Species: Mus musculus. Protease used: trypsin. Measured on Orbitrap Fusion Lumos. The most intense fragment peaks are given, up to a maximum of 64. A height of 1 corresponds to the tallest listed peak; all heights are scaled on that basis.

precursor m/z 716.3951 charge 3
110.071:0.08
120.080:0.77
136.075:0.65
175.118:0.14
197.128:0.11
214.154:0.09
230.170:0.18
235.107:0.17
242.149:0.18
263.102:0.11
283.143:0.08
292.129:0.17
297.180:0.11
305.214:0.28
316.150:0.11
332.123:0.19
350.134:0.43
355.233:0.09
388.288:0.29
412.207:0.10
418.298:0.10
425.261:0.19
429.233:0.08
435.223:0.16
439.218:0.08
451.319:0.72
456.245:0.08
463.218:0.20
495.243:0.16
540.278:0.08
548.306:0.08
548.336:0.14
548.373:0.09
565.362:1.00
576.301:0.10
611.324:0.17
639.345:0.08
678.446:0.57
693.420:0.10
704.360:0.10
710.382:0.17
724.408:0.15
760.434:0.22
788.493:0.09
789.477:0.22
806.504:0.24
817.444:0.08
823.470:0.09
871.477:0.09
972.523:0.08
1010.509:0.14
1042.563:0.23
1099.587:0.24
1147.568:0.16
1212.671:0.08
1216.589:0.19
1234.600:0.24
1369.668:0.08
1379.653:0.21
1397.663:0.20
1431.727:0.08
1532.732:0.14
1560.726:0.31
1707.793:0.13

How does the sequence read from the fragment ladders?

The precursor sits at m/z 716.3951 with charge 3+, so the neutral mass is 2146.163 Da.

Start at 19.018 (water plus a proton) and follow the y series from the C-terminus:
y1 451.319: +432.301 = K(+304.21)
y2 565.362: +114.043 = N
y3 678.446: +113.084 = L/I
y4 806.504: +128.058 = Q
MH+ minus the last y ion: 1340.67 = residues not identified by this step

b ladder, read from the N-terminal end, beginning with a proton (1.007):
b2 235.107: +234.100 = maybe A + Y, or F + S, or H + P; order not shown
b3 350.134: +115.027 = D
b4 463.218: +113.084 = L/I
b5 576.301: +113.083 = L/I
b6 704.360: +128.059 = Q
b7 817.444: +113.084 = L/I

The complement of y 806.504 lies 524.23 from b 817.444: residues not identified by this step

That gives {234.100}DLLQL{524.23}QLNK(+304.21); these steps do not settle the rest. Read L as L or I.

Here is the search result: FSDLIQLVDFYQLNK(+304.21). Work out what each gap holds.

- FS: calculated 234.100, observed 234.100
- VDFY: calculated 524.227, observed 524.23
Calculated mass 2146.163 Da; observed 2146.163 Da.

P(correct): 99%
Assigned peaks: y1 at 451.319 | y2 at 565.362 | y3 at 678.446 | y4 at 806.504 | b2 at 235.107 | b3 at 350.134 | b4 at 463.218 | b5 at 576.301 | b6 at 704.360 | b7 at 817.444 | y2-NH3 at 548.336 | y4-H2O at 788.493 | y4-NH3 at 789.477 | b3-H2O at 332.123 | a4 at 435.223 | a5 at 548.306 | internal-IQ-CO at 214.154 | internal-IQ at 242.149 | internal-DF at 263.102 | internal-YQ at 292.129 | internal-SDL at 316.150 | internal-LIQ at 355.233 | internal-SDLI at 429.233 | internal-QLVD at 456.245 | F immonium at 120.080 | Y immonium at 136.075 | intact tag at 305.214